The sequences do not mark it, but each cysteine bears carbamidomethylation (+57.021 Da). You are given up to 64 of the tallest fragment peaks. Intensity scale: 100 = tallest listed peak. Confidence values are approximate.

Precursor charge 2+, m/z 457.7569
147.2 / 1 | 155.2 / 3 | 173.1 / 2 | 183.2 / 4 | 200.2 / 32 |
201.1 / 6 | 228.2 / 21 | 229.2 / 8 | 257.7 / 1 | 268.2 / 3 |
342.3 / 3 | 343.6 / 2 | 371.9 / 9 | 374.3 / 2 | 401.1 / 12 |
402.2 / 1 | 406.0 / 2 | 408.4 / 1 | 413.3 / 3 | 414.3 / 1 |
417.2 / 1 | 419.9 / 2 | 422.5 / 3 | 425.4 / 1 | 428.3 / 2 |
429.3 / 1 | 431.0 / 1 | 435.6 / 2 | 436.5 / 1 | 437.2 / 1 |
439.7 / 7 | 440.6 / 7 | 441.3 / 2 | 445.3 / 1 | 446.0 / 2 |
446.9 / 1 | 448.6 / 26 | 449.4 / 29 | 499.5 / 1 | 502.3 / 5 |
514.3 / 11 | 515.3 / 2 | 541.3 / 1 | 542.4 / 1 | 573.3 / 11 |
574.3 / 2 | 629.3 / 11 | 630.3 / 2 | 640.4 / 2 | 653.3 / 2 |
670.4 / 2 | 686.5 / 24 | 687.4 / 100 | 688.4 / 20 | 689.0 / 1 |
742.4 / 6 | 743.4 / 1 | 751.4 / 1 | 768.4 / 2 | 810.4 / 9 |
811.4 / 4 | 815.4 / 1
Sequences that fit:
1. NINAQNLK 99%
Chemical formula: C38H67N13O13; Monoisotopic mass: 913.4981 Da; Mass error: +1.2 ppm; Matched intensity: 56%; Cleavages seen: 5 of 7; Neutral mass: 913.499 Da; Order not fixed by the main ion series: N6-K8
Matched peaks: 200.2 = a2; 228.2 = b2; 342.3 = b3; 374.3 = y3; 401.1 = y7²⁺; 413.3 = b4; 414.3 = b4+i; 448.6 = precursor-H2O²⁺; 502.3 = y4; 573.3 = y5; 574.3 = y5+i; 670.4 = y6-NH3; 687.4 = y6; 688.4 = y6+i

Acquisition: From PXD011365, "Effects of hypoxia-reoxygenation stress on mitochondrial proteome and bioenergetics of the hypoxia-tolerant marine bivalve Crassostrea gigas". Derived from Magallana gigas. Recorded for this sample: material: gill mitochondria; extract: phosphoprotein-enriched mitochondrial proteins. Proteolysis was carried out with trypsin. Low-resolution MS/MS; allow 0.5 m/z on fragment masses.